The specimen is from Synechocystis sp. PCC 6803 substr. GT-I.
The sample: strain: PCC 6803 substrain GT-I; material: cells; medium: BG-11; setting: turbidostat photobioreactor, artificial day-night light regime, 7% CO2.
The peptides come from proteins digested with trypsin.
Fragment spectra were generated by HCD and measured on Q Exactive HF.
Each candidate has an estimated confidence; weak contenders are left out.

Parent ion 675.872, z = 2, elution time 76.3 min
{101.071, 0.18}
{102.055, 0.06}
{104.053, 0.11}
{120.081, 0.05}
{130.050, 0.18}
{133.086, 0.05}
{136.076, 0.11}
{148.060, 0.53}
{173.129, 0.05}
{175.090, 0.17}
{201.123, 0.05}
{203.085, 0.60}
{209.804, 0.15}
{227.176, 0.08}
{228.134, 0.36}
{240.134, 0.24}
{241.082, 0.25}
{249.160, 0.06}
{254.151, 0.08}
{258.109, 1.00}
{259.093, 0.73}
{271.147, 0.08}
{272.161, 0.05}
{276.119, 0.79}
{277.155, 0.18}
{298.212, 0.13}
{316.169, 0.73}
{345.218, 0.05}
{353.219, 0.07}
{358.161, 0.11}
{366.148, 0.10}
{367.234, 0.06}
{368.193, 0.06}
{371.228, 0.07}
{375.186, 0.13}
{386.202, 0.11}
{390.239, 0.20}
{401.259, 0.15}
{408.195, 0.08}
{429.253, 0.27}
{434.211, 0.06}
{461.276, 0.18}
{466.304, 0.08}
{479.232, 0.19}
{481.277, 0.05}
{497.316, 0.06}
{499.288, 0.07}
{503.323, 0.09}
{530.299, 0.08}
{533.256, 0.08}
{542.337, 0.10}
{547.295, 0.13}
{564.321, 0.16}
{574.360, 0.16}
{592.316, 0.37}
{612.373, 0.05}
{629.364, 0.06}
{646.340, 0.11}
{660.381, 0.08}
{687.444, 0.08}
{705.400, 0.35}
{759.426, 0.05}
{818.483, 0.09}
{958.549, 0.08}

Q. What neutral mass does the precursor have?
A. Multiplying (m/z − 1.00728) by 2 gives a neutral mass of 1349.729 Da.

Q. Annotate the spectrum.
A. Q immonium 101.071, E immonium 102.055, M immonium 104.053, y1-H2O 130.050, Y immonium 136.076, y1 148.060, internal TV-CO 173.129, a2 175.090, internal TV 201.123, b2 203.085, internal LL 227.176, internal VQ 228.134, internal LY-CO 249.160, internal LGT-H2O 254.151, y2-H2O 258.109, y2-NH3 259.093, internal LGT 272.161, y2 276.119, internal LY 277.155, internal ALL 298.212, b3 316.169, y3-NH3 358.161, internal LGTV 371.228, y3 375.186, internal GTVQ 386.202, internal LLY 390.239, a4 401.259, b4 429.253, internal ALLY 461.276, internal LLYL 503.323, y5 533.256, a5 564.321, b5 592.316, y6 646.340, b6 705.400, y7 759.426, b7 818.483, b9-H2O 958.549

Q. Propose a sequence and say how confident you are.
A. MALLYLLGTVQE (very strong, 99%)

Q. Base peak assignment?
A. The m/z 258.109 peak is y2-H2O, meaning the last 2 residues (QE), charge 1+ after loss of water.

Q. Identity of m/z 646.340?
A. m/z 646.340 is identified as y6, representing the last 6 residues (LGTVQE), charge 1+.

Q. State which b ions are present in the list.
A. b2, b3, b4, b5, b6 and b7.